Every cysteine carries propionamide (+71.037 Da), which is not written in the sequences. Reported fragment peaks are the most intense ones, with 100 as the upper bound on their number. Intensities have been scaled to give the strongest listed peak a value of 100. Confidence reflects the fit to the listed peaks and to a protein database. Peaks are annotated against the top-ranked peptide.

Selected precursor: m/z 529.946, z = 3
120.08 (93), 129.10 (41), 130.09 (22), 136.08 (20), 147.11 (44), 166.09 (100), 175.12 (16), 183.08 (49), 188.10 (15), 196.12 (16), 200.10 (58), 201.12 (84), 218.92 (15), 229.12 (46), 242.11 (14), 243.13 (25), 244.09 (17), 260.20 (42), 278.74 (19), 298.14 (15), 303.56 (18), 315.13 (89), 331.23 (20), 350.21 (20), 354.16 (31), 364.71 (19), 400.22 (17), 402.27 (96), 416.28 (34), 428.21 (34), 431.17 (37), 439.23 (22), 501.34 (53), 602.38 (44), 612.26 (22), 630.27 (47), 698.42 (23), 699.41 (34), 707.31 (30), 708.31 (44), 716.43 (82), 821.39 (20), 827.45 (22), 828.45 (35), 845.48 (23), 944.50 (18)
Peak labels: 147.11 -> y(1)+ | 260.20 -> y(2)+ | 331.23 -> y(3)+ | 402.27 -> y(4)+ | 501.34 -> y(5)+ | 602.38 -> y(6)+ | 716.43 -> y(7)+ | 845.48 -> y(8)+ | 200.10 -> b(2)+ | 315.13 -> b(3)+ | 428.21 -> b(4)+ | 630.27 -> b(6)+ | 129.10 -> y(1)-H2O+ | 130.09 -> y(1)-NH3+ | 698.42 -> y(7)-H2O+ | 699.41 -> y(7)-NH3+ | 827.45 -> y(8)-H2O+ | 828.45 -> y(8)-NH3+ | 183.08 -> b(2)-NH3+ | 612.26 -> b(6)-H2O+ | 400.22 -> a(4)+ | 201.12 -> internal LS | 229.12 -> internal DL | 243.13 -> internal LE | 244.09 -> internal QD | 431.17 -> internal DLSD
Peptide candidates:
1) AQDLSDLENTVAALK - 0.99
PTMs: none
Bonds covered: 12 of 14
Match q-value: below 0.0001
Protein: Leucine zipper transcription factor-like protein 1 (LZTFL1, Q3ZBL4)
Species: Bos taurus
Measured neutral mass: 1586.816 Da
Stretches of unproven order: A1-Q2, S5-D6

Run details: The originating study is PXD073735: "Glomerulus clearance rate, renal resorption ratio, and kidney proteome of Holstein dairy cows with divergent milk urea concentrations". Sample source (organism): Bos taurus. Conditions of this sample: strain: German Holstein; material: kidney cortex and medulla; medium: total mixed ration, 15% crude protein. The enzyme used for digestion was trypsin. For these measurements the instrument was Q Exactive HF.